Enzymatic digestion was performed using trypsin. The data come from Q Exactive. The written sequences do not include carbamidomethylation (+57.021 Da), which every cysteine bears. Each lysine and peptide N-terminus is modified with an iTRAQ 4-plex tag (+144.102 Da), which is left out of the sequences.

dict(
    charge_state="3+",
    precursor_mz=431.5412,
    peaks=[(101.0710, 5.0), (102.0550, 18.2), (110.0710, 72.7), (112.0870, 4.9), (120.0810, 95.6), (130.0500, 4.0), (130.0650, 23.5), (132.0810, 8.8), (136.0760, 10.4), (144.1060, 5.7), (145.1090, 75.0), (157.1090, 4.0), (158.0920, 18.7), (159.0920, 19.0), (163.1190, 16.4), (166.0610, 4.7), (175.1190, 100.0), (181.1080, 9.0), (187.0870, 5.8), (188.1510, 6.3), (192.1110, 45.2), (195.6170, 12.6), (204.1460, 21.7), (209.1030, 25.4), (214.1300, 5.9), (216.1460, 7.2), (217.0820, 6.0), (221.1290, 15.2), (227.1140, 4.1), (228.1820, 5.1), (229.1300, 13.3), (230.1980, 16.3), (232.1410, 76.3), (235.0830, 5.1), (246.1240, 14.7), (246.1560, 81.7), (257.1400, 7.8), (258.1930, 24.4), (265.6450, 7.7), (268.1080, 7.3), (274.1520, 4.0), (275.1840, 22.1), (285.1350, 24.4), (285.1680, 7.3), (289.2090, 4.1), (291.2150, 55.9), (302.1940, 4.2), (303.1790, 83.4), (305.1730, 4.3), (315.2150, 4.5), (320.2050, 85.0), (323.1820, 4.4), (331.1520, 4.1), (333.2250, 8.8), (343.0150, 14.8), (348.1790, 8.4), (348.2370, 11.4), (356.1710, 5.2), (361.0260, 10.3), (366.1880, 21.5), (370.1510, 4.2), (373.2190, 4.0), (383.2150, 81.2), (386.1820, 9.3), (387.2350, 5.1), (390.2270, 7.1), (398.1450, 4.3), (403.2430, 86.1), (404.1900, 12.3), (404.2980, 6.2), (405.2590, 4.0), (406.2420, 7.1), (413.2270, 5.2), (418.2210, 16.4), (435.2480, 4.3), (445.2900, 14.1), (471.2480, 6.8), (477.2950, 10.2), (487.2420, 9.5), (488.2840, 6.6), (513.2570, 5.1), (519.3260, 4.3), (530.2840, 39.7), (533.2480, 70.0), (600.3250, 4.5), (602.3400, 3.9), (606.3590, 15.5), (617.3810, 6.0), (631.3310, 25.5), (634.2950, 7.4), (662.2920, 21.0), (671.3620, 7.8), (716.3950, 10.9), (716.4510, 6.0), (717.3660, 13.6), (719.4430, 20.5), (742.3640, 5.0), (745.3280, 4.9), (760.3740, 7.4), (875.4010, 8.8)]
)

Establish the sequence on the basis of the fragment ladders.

The precursor is at m/z 431.5412, its charge is 3+, and its neutral mass is 1291.602 Da.

For the y series, read from the C-terminus and start from water plus a proton (19.018):
y1 175.1190: +156.1012 = R
y2 246.1560: +71.0370 = A
y3 383.2150: +137.0590 = H
y4 530.2840: +147.0690 = F
y5 631.3310: +101.0470 = T
y6 760.3740: +129.0430 = E
y7 875.4010: +115.0270 = possibly D
The gap from the last y ion to the whole peptide (MH+) is 417.21, which corresponds to possibly C(+57.02) + L/I, or S + W, after taking off the terminal +144.10 (order not shown)

The b ladder begins at 1.007 (a proton) and is read from the N-terminus:
b1 232.1410: +231.1337 = S with the terminal +144.10
b2 418.2210: +186.0800 = W
b3 533.2480: +115.0270 = possibly D
b4 662.2920: +129.0440 = E

Sequence with mass gaps: SW[115.0270]ETFHAR.

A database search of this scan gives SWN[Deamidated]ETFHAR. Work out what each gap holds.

115.0270 = N[Deamidated] (calculated 115.027)
Peptide mass: 1291.607 Da (calculated).

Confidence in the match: 99%
Explained peaks:
102.0550  E immonium
110.0710  H immonium
112.0870  R-NH3 immonium
120.0810  F immonium
145.1090  intact tag
157.1090  y(1)-H2O+
158.0920  y(1)-NH3+
159.0920  W immonium
175.1190  y(1)+
181.1080  int. HA-CO
192.1110  y(3)++
204.1460  a(1)+
209.1030  int. HA
229.1300  y(2)-NH3+
232.1410  b(1)+
246.1560  y(2)+
257.1400  int. FH-CO
265.6450  y(4)++
285.1350  int. FH
356.1710  int. FHA
366.1880  y(3)-NH3+
383.2150  y(3)+
386.1820  int. TFH
390.2270  a(2)+
418.2210  b(2)+
513.2570  y(4)-NH3+
530.2840  y(4)+
533.2480  b(3)+
631.3310  y(5)+
634.2950  a(4)+
662.2920  b(4)+
742.3640  y(6)-H2O+
745.3280  b(5)-H2O+
760.3740  y(6)+
875.4010  y(7)+